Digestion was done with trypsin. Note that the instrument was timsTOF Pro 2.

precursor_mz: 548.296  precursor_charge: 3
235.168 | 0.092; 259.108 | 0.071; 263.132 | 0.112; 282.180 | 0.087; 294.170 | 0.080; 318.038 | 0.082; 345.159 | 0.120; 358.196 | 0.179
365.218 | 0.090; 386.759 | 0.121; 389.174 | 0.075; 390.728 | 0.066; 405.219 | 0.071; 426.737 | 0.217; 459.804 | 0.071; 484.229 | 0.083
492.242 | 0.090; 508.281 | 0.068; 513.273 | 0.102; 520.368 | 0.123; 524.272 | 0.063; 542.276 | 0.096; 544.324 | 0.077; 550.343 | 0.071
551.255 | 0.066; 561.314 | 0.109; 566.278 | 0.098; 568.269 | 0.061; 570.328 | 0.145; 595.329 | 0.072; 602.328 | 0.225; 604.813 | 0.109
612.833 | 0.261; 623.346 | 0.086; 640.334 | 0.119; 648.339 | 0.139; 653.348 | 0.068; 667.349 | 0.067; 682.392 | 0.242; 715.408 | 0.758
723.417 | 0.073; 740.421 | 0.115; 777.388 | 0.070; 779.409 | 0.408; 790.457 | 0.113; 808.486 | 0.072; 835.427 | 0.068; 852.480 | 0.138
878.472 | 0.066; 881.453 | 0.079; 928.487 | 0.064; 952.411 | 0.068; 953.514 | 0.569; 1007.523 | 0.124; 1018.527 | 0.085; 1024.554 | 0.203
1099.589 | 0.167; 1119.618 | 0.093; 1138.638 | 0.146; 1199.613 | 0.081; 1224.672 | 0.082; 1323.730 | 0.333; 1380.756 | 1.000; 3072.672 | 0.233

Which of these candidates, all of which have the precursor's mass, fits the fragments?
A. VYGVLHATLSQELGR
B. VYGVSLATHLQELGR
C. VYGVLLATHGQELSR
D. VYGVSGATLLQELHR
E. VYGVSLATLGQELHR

Option B. Matched b and y ions per candidate: 6 for A, 11 for B, 4 for C, 4 for D and 8 for E.

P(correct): 99%
Ion assignments: 1380.76 -> y13, 715.41 -> y6, 953.51 -> y8, 1323.73 -> y12, 612.83 -> y11^2, 602.33 -> y5, 426.74 -> y7^2, 1024.55 -> y9, 852.48 -> y7, 1007.52 -> y9-17, 1119.62 -> y10-18, 1224.67 -> y11, 835.43 -> y7-17, 928.49 -> b9